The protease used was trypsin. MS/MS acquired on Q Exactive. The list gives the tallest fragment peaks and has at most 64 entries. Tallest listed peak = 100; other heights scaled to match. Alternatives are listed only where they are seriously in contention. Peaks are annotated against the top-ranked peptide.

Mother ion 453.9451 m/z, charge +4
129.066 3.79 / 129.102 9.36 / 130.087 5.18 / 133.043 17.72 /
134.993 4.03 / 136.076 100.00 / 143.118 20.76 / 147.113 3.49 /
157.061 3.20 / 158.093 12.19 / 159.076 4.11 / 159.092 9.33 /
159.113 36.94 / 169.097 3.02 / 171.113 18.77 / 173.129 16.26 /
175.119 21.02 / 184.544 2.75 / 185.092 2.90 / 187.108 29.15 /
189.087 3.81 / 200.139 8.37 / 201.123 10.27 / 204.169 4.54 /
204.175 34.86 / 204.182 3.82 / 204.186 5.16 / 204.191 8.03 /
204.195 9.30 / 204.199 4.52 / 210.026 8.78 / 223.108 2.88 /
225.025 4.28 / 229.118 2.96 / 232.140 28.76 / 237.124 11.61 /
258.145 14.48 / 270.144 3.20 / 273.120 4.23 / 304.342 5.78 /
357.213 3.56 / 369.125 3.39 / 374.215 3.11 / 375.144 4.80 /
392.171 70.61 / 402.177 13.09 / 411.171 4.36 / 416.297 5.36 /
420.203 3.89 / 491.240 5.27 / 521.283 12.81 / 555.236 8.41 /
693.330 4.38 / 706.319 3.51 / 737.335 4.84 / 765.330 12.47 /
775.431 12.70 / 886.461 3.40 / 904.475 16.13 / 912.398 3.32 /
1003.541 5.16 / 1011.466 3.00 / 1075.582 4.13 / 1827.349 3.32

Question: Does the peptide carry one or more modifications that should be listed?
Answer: Yes, report carbamidomethylation on C9 and carbamidomethylation on C12.

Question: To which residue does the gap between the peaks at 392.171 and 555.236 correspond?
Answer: They sit 163.065 apart, and that matches tyrosine (Y) (residue mass 163.063).

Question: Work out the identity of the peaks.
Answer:
mz,ion
175.119,y1
232.140,y2
392.171,y3
555.236,y4
402.177,b3
765.330,b6
912.398,b7
1011.466,b8
158.093,y1-NH3
375.144,y3-NH3
237.124,a2
737.335,a6
133.043,imm. C(cam)
136.076,imm. Y

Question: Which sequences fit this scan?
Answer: TYHPEHFVC(cam)SYC(cam)GR
Confidence in the match: 0.99

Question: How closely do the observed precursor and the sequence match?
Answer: The m/z calculates to 453.9450, so the error is +0.3 ppm.

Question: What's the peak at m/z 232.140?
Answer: m/z 232.140 is due to y2, that is, the last 2 residues (GR), charge 1+.